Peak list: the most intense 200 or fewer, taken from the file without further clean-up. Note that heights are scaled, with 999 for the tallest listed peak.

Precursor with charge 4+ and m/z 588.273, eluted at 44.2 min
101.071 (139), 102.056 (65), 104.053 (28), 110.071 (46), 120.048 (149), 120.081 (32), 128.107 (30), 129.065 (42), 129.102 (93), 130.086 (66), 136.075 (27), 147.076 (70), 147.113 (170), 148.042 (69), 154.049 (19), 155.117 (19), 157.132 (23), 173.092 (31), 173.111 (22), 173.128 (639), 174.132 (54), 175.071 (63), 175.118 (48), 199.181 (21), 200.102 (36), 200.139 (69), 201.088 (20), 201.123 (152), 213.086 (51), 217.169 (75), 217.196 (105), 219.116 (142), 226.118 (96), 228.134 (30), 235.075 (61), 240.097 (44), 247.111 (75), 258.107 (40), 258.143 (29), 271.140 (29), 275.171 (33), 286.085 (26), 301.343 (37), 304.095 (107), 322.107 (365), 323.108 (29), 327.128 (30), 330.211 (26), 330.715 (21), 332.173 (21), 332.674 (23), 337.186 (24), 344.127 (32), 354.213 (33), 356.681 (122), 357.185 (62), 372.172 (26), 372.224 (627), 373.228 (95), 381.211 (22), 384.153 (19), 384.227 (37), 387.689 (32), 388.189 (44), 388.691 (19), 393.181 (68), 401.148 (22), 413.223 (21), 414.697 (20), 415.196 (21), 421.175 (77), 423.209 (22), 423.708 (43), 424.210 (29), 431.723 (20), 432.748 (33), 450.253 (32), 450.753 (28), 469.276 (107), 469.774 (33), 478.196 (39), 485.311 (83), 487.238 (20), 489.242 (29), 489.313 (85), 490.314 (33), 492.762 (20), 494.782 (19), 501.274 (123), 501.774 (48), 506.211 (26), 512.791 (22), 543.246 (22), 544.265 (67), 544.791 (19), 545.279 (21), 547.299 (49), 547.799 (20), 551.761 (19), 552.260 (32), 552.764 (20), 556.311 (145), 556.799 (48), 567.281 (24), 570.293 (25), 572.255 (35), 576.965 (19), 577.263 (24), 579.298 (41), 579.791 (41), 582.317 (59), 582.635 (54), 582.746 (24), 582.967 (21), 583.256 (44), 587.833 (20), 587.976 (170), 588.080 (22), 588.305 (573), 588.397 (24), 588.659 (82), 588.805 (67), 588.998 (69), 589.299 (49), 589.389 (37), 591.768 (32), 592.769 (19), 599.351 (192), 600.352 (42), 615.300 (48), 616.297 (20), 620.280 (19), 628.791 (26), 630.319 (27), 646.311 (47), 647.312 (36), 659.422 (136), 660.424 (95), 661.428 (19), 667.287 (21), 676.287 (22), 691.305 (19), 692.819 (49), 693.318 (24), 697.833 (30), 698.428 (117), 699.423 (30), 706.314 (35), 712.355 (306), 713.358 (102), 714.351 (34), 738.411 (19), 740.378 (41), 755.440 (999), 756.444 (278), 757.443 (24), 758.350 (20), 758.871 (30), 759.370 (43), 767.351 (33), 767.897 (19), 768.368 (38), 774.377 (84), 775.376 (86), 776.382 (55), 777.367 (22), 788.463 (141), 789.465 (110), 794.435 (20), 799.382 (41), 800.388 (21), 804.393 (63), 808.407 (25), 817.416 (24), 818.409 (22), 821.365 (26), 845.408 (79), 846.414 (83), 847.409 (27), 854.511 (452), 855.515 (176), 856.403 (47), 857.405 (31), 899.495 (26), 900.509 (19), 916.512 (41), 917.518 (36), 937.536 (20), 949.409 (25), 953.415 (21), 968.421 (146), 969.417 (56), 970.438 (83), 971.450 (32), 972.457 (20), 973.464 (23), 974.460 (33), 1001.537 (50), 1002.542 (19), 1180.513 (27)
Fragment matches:
y1 +R 175.12
y3 +TH 413.22
y4 +M 544.27
y5 +A 615.30
y6 +P 712.36
y6^2+ 356.68
y7 +S 799.38
y8 +G 856.40
y9 +N 970.44
y10^2+ +D 543.25
y11^2+ +P 591.77
b2 +TV 201.12
y9-NH3 953.42
y11-NH3^2+ 583.26
a2 173.13
imm(M) 104.05
imm(H) 110.07
imm(F) 120.08
a2 M+1 174.13
y6^2+ M+1 357.19
y6 M+1 713.36
y7 M+1 800.39
y8 M+1 857.41
Peptide matches: {"TVSSASRMFSNPDNGSPAMTHR": 0.90}
Mods: none | Molecular formula: C95H152N32O34S2 | Calculated monoisotopic mass: 2349.0590 Da | Backbone bonds with an ion: 11 of 21 | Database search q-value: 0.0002 | Protein: Electrogenic sodium bicarbonate cotransporter 1 (Slc4a4, O88343) | Position in protein: 230-251 | Taxon: Mus musculus | Observed mass: 2349.063 Da
Another precursor seems to contribute: NIRMMQAQEAVSRVK/3 at m/z 587.65, with y1 147.11, b2 228.13, y4 489.31, b5 646.31, y6 659.42, b6 774.38, y7 788.46, b7 845.41, y8 916.51, b8 973.46

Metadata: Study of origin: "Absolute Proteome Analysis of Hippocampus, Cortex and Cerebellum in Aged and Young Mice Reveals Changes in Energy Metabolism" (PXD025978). Organism(s): Mus musculus. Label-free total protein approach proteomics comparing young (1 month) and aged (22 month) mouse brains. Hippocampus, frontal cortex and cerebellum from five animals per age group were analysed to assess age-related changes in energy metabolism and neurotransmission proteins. Conditions of this sample: strain: C57BL/10J; extract: SDS lysate, MED FASP LysC and trypsin digest. Enzyme used for proteolysis: trypsin. The mass spectrometer used was Q Exactive HF, with HCD as the fragmentation method.